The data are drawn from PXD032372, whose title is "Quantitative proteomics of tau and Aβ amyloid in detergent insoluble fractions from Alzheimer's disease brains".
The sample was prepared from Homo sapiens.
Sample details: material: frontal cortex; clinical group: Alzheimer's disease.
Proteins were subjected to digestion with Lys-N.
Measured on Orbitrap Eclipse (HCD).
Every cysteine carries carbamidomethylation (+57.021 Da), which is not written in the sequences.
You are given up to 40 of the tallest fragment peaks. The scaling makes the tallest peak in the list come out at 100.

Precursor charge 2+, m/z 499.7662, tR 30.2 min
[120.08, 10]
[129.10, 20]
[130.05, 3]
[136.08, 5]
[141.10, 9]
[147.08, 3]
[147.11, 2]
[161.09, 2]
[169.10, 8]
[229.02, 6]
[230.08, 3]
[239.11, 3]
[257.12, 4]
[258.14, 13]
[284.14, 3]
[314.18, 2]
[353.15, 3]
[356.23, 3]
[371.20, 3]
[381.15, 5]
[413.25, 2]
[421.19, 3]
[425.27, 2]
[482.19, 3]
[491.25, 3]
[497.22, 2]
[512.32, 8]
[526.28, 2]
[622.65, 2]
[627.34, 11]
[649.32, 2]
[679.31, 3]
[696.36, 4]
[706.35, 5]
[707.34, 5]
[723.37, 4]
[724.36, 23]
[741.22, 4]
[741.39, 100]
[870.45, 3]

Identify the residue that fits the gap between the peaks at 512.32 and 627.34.
They sit 115.02 apart, and that matches aspartate (D) (residue mass 115.03).

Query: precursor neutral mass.
(m/z − 1.00728) × 2 = 997.518 Da.

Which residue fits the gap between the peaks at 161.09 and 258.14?
The observed gap, 97.05, agrees with the residue mass of proline (P), 97.05.

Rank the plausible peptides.
KNIGVDNPAA
How sure: 0.99

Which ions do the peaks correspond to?
PA-CO internal (141.10) | y(2) (161.09) | PA internal (169.10) | DN internal (230.08) | y(3) (258.14) | b(6)²⁺ (314.18) | b(3) (356.23) | b(7)²⁺ (371.20) | b(4) (413.25) | precursor-NH3²⁺ (491.25) | b(5) (512.32) | b(6) (627.34) | b(7)-H2O (723.37) | b(7)-NH3 (724.36) | b(7) (741.39)

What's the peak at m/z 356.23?
Ion b(3) is the peak at m/z 356.23: the first 3 residues (KNI), charge 1+.